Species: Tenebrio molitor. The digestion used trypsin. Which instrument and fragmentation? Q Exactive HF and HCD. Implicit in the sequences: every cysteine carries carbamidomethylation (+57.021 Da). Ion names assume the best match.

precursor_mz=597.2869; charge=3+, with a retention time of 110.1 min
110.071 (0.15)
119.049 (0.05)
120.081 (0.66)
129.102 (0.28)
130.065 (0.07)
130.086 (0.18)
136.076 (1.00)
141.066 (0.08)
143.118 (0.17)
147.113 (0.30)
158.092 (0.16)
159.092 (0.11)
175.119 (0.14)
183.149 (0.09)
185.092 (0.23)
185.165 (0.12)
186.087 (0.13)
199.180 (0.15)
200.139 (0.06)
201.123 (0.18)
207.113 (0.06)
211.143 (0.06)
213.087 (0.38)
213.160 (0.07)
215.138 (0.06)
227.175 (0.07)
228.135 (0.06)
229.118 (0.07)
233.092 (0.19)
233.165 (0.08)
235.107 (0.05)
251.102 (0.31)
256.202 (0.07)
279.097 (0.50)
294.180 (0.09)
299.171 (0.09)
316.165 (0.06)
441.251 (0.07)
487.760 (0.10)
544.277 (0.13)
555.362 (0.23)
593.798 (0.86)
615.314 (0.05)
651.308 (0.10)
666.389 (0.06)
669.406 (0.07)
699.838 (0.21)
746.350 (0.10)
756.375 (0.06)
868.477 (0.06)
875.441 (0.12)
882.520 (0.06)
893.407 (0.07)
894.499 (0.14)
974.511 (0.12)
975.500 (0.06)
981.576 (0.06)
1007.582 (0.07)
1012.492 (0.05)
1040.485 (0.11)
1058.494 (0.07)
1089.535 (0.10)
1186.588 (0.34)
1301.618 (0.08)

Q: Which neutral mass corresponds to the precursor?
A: Evaluating 3 × (m/z − 1.00728) gives 1788.839 Da.

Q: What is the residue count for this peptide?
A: It has 14 residues.

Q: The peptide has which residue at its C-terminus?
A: Lysine [K].

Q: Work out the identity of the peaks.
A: 120.081 = Imm-F | 129.102 = y1-H2O | 130.086 = y1-NH3 | 136.076 = Imm-Y | 147.113 = y1 | 183.149 = internal LP-CO | 185.092 = internal PD-CO | 201.123 = internal DL-CO | 211.143 = internal LP | 213.087 = internal PD | 229.118 = internal DL | 251.102 = a2 | 279.097 = b2 | 294.180 = y2 | 441.251 = y3 | 487.760 = y7 2+ | 593.798 = y9 2+ | 651.308 = y10 2+ | 699.838 = y11 2+ | 746.350 = internal PDVYRD | 756.375 = y12 2+ | 875.441 = y6 | 974.511 = y7 | 1089.535 = y8 | 1186.588 = y9 | 1301.618 = y10

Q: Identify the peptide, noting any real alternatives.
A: YDLPDPDVYRDFFK
P(correct): 0.99

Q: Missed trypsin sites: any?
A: Cleavage was missed after R10, for a total of 1.

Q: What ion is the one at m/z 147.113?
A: Assignment for m/z 147.113: y1, i.e. the last residue (K), charge 1+.

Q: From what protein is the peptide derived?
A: Tripeptidyl-peptidase 2 (GEV33_006779, A0A8J6LBN6), residues 1075 to 1088.